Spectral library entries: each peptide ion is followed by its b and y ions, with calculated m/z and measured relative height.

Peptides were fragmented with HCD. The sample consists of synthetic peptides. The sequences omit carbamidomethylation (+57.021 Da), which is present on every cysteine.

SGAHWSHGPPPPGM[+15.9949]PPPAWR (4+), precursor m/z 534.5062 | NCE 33
<pre>
145.0608;4 <b2+>
175.1190;12 <y1+>
216.0979;5 <b3+>
265.1477;2 <y4++>
274.1210;1 <b8+++>
306.4720;1 <b9+++>
313.6741;21 <y5++>
338.8229;2 <b10+++>
353.1568;2 <b4+>
361.1983;1 <y2+>
362.2005;21 <y6++>
382.1672;1 <b7++>
410.6779;12 <b8++>
432.2354;2 <y3+>
459.2043;24 <b9++>
507.7307;54 <b10++>
529.2881;41 <y4+>
539.2361;5 <b5+>
556.2570;27 <b11++>
604.7834;4 <b12++>
626.3409;40 <y5+>
633.2941;63 <b13++>
706.8118;5 <b14++>
723.3937;100 <y6+>
763.3270;4 <b7+>
820.3485;9 <b8+>
917.4012;5 <b9+>
1014.4540;4 <b10+>
</pre>

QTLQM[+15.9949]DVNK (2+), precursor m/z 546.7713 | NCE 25
<pre>
147.1128;29 <y1+>
230.1135;32 <b2+>
261.1557;65 <y2+>
343.1976;23 <b3+>
360.2242;22 <y3+>
375.6762;38 <y6++>
432.2182;45 <y7++>
471.2562;4 <b4+>
475.2511;44 <y4+>
482.7420;8 <y8++>
618.2916;2 <b5+>
622.2865;100 <y5+>
733.3185;34 <b6+>
750.3451;70 <y6+>
832.3869;6 <b7+>
863.4291;62 <y7+>
946.4299;6 <b8+>
964.4768;14 <y8+>
</pre>

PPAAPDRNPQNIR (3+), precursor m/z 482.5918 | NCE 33
<pre>
175.1190;9 <y1+>
195.1128;2 <b2+>
266.1499;2 <b3+>
314.1823;2 <y5++>
337.1870;2 <b4+>
353.1876;1 <b7++>
410.2090;1 <b8++>
449.2543;11 <y7++>
549.2667;2 <b6+>
555.2941;23 <y9++>
579.7861;2 <b11++>
590.8127;24 <y10++>
626.3312;44 <y11++>
636.3282;1 <b12++>
674.8577;100 <y12++>
741.4002;2 <y6+>
</pre>

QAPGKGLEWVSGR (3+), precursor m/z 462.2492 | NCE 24
<pre>
175.1190;4 <y1+>
200.1030;11 <b2+>
209.6241;4 <y4++>
232.1404;4 <y2+>
302.6637;5 <y5++>
319.1725;35 <y3+>
418.2408;25 <y4+>
516.2853;5 <y9++>
544.7960;7 <y10++>
593.3224;100 <y11++>
604.3202;21 <y5+>
628.8409;5 <y12++>
733.3628;5 <y6+>
846.4468;2 <y7+>
903.4683;5 <y8+>
</pre>

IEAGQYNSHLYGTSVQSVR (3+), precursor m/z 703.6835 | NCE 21
<pre>
175.1190;1 <y1+>
243.1339;78 <b2+>
245.1426;1 <y4++>
274.1874;1 <y2+>
294.6768;1 <y5++>
314.1711;13 <b3+>
338.1928;1 <y6++>
361.2194;2 <y3+>
371.1925;2 <b4+>
388.7167;1 <y7++>
417.2274;1 <y8++>
489.2780;4 <y4+>
498.7591;1 <y9++>
499.2511;4 <b5+>
500.7278;3 <b9++>
555.3011;1 <y10++>
557.2698;5 <b10++>
588.3464;3 <y5+>
623.8306;1 <y11++>
638.8015;6 <b11++>
662.3144;2 <b6+>
667.3466;3 <y12++>
675.3784;4 <y6+>
717.8361;1 <b13++>
724.3680;6 <y13++>
761.3521;1 <b14++>
776.4261;1 <y7+>
805.8997;14 <y14++>
833.4476;8 <y8+>
869.9290;5 <y15++>
874.9156;1 <b16++>
898.4398;24 <y16++>
933.9583;100 <y17++>
996.5109;4 <y9+>
998.4796;17 <y18++>
1000.4483;1 <b9+>
1109.5950;1 <y10+>
</pre>

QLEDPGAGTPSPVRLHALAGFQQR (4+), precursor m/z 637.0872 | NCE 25
<pre>
175.1190;3 <y1+>
242.1499;5 <b2+>
353.6852;2 <y6++>
486.2195;2 <b4+>
498.2880;3 <y13+++>
559.6497;39 <y15+++>
578.3045;3 <y4+>
593.3322;6 <y16+++>
612.3394;11 <y17+++>
635.3260;7 <y5+>
636.0184;4 <y18+++>
637.6743;17 <b19+++>
655.0255;9 <y19+++>
687.3765;92 <y20+++>
706.3631;11 <y6+>
711.3308;3 <b7+>
725.7188;14 <y21+++>
746.9284;17 <y13++>
759.8992;2 <b15++>
768.3522;9 <b8+>
768.7330;16 <y22+++>
790.4444;13 <y14++>
806.4277;4 <y23+++>
819.4471;9 <y7+>
828.4286;3 <b16++>
838.9708;100 <y15++>
869.4000;10 <b9+>
890.4843;5 <y8+>
918.0054;7 <y17++>
</pre>

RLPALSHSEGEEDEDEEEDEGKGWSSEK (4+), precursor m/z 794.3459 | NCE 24
<pre>
147.1128;24 <y1+>
270.1924;9 <b2+>
276.1554;10 <y2+>
363.1874;16 <y3+>
388.2323;90 <b7++>
411.2112;8 <y7++>
431.7483;89 <b8++>
438.2823;11 <b4+>
439.7220;30 <y8++>
450.2195;29 <y4+>
496.2696;100 <b9++>
504.2433;42 <y9++>
524.7803;28 <b10++>
551.3664;24 <b5+>
561.7567;25 <y10++>
589.3016;48 <b11++>
598.9307;4 <b16+++>
626.2780;27 <y11++>
636.2988;9 <y5+>
638.3984;65 <b6+>
641.9449;5 <b17+++>
653.8229;43 <b12++>
690.7993;28 <y12++>
693.3203;67 <y6+>
711.3364;54 <b13++>
755.3206;42 <y13++>
775.4573;25 <b7+>
775.8577;66 <b14++>
800.6421;17 <y21+++>
812.8341;16 <y14++>
821.4152;14 <y7+>
833.3712;94 <b15++>
846.3284;38 <y22+++>
862.4894;6 <b8+>
875.3391;11 <y23+++>
877.3554;22 <y15++>
878.4366;41 <y8+>
897.8925;59 <b16++>
909.0547;11 <b24+++>
934.8688;19 <y16++>
962.4138;58 <b17++>
969.0637;7 <y26+++>
999.3901;26 <y17++>
1006.7584;8 <y27+++>
1007.4792;10 <y9+>
1010.0903;19 <b27+++>
1026.9351;31 <b18++>
1063.9115;8 <y18++>
1084.4485;44 <b19++>
1092.4222;75 <y19++>
1122.5062;16 <y10+>
1148.9698;29 <b20++>
1156.9435;51 <y20++>
1177.4806;24 <b21++>
1200.4595;91 <y21++>
1251.5488;10 <y11+>
1380.5914;4 <y12+>
</pre>